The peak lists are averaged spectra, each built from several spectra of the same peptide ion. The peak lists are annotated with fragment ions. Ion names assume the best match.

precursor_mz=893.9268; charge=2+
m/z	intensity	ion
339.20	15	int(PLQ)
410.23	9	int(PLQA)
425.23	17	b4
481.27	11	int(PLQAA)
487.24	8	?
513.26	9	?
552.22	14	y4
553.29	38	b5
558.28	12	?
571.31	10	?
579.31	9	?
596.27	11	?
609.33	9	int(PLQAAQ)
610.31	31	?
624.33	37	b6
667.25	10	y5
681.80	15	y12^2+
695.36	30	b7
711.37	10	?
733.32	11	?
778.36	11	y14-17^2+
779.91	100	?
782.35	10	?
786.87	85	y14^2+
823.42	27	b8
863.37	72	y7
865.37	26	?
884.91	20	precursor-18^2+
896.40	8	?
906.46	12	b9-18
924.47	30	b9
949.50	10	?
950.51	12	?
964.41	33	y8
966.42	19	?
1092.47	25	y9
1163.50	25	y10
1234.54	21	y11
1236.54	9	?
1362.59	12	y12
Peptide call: VDPLQAAQTPVDDMMR
Estimated confidence: high
Alternatives: none
Elemental formula: C74H123N21O26S2
Calculated mass: 1785.8390 Da
Intensity explained: 66%

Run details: Source organism: Zea mays. Fragmentation = CID.